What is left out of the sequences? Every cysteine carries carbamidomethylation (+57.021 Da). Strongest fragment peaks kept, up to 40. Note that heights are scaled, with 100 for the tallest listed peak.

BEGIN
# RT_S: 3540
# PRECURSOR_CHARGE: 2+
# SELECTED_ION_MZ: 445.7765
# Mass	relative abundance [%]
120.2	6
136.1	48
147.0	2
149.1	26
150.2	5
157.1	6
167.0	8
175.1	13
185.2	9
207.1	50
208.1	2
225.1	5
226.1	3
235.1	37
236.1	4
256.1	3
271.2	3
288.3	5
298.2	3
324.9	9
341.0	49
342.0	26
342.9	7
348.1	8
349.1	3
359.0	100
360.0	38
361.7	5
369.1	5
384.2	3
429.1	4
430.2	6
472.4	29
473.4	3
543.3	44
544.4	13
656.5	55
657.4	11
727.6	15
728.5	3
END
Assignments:
  157.1 y1-H2O
  175.1 y1
  207.1 a2
  235.1 b2
  271.2 y2-NH3
  288.3 y2
  348.1 b3
  472.4 y4
  473.4 y4 isotope
  543.3 y5
  544.4 y5 isotope
  656.5 y6
  657.4 y6 isotope
  727.6 y7
  728.5 y7 isotope
Matches: {"YALALAIR": 0.99}
Mods: none; Chemical formula: C42H71N11O10; Theoretical neutral mass: 889.5385 Da; Error: -0.1 ppm; Share of listed intensity explained: 44%; Cleavages seen: 6 of 7; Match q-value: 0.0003; Order not shown by the fragments: L5-A6

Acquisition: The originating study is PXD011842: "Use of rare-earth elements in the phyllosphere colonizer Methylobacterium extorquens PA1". The sample originates from Methylorubrum extorquens PA1. Conditions of this sample: strain: PA1; material: bacterial cells. Proteins were digested with trypsin. For these measurements the instrument was Orbitrap Fusion and fragmentation was done by HCD. Low-resolution MS/MS; allow 0.5 m/z on fragment masses.